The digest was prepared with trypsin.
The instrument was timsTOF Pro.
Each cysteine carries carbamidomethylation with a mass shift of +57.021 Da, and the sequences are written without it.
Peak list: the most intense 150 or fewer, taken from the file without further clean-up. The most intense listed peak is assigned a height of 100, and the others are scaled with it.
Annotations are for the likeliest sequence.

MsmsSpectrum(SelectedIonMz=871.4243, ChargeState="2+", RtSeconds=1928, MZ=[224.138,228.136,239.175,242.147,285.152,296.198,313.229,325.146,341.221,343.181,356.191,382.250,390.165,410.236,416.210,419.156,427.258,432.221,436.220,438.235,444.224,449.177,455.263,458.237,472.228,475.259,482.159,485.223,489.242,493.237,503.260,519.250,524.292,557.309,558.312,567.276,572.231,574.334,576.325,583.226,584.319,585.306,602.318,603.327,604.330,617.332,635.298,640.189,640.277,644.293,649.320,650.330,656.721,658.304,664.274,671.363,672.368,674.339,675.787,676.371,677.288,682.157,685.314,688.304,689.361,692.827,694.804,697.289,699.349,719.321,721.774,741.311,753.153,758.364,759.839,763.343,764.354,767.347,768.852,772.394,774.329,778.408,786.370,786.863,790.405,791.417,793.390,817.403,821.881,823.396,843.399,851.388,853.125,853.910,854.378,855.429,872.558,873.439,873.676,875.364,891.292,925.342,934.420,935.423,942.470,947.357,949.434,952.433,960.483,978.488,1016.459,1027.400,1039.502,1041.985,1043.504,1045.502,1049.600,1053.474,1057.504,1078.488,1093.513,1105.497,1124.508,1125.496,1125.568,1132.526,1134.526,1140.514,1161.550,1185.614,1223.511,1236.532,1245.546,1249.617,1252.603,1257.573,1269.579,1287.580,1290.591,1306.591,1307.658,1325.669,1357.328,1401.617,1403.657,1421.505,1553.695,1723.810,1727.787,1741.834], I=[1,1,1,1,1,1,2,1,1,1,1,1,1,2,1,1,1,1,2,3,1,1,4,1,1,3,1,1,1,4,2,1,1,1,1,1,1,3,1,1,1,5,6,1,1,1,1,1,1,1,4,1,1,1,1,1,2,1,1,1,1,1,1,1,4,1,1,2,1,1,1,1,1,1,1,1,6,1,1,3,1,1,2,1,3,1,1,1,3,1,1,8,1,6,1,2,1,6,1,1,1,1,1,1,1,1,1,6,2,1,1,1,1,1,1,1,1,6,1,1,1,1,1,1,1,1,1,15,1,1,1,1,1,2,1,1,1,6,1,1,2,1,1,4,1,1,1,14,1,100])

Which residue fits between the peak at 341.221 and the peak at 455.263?
A gap of 114.042 fits asparagine (N), residue mass 114.043.

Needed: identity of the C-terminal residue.
R (arginine).

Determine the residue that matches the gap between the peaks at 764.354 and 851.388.
Observed difference: 87.034. Matching residue: serine (S). Residue mass: 87.032.

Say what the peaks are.
436.220: y(4)
493.237: y(5)
649.320: y(7)
764.354: y(8)
851.388: y(9)
952.433: y(10)
1053.474: y(11)
1140.514: y(12)
1287.580: y(13)
644.293: y(13)^2+
1401.617: y(14)
786.370: y(16)^2+
821.881: y(17)^2+
228.136: b(3)
341.221: b(4)
455.263: b(5)
602.318: b(6)
689.361: b(7)
790.405: b(8)
978.488: b(10)
1093.513: b(11)
1249.617: b(13)
934.420: y(10)-H2O
1269.579: y(13)-H2O
635.298: y(13)-H2O^2+
1553.695: y(16)-H2O
438.235: b(5)-NH3
584.319: b(6)-H2O
585.306: b(6)-NH3
671.363: b(7)-H2O
772.394: b(8)-H2O
873.439: b(9)-H2O
960.483: b(10)-H2O
1132.526: b(12)-H2O
574.334: a(6)
1741.834: prec
356.191: AGLN internal
432.221: GLNF internal
603.327: b(6) isotope
604.330: b(6) 2nd isotope
935.423: y(10)-H2O isotope

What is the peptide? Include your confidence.
VAGLNFSTTSN[Deamidated]GVGSSSR
Reliability: very high

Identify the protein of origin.
SusC/RagA family TonB-linked outer membrane protein (BKM63_11320, A0A1J7CKU4), residues 148 to 165.